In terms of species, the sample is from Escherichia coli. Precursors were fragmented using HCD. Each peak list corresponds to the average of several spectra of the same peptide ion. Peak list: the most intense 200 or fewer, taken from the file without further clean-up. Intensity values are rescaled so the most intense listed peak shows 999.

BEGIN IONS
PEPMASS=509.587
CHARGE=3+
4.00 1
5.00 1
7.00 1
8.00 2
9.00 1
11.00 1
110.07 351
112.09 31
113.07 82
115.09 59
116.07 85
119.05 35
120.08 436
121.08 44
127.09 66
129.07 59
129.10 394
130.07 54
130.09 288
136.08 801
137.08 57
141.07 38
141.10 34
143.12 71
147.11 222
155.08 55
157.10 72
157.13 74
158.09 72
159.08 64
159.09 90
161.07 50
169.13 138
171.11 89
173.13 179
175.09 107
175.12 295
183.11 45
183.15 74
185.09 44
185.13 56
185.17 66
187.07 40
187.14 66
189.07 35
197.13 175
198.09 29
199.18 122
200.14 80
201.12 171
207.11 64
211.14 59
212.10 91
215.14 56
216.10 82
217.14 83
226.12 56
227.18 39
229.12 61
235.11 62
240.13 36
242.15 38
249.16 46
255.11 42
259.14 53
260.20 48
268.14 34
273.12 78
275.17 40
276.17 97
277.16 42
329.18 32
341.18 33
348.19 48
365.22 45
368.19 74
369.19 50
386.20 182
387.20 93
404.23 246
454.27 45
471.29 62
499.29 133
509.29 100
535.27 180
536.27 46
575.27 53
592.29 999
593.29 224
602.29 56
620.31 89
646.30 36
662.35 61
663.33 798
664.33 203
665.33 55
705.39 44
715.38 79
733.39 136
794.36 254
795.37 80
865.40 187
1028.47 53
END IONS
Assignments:
| m/z | ion |
|---|---|
| 175.12 | y1 +R |
| 276.17 | y2 +T |
| 404.23 | y3 +Q |
| 535.27 | y4 +M |
| 268.14 | y4++ |
| 592.29 | y5 +G |
| 663.33 | y6 +A |
| 794.36 | y7 +M |
| 865.40 | y8 +A |
| 1028.47 | y9 +Y |
| 171.11 | b2 +LG |
| 386.20 | b4 +SQ |
| 499.29 | b5 +I |
| 662.35 | b6 +Y |
| 733.39 | b7 +A |
| 158.09 | y1-NH3 |
| 259.14 | y2-NH3 |
| 387.20 | y3-NH3 |
| 575.27 | y5-NH3 |
| 646.30 | y6-NH3 |
| 240.13 | b3-H2O |
| 368.19 | b4-H2O |
| 715.38 | b7-H2O |
| 143.12 | a2 |
| 471.29 | a5 |
| 705.39 | a7 |
| 129.07 | internal-AG |
| 161.07 | internal-GM-CO |
| 189.07 | internal-GM |
| 198.09 | internal-SQ-H2O |
| 207.11 | internal-YA-CO |
| 216.10 | internal-SQ |
| 235.11 | internal-YA |
| 242.15 | internal-QI |
| 249.16 | internal-IY-CO |
| 255.11 | internal-GSQ-H2O |
| 273.12 | internal-GSQ |
| 277.16 | internal-IY |
| 329.18 | internal-SQI |
| 348.19 | internal-IYA |
| 112.09 | R-NH3 immonium |
| 136.08 | Y immonium |
| 137.08 | Y immonium 13C |
| 536.27 | y4 13C |
| 593.29 | y5 13C |
| 664.33 | y6 13C |
| 665.33 | y6 13C2 |
| 795.37 | y7 13C |
Suggested sequence: LGSQIYAMAGMQTR
Conf.: 0.99
Lower-ranked matches: nothing close
Share of listed intensity explained: 58%; Species: Escherichia coli; Stretches of unproven order: L1-G2, S3-Q4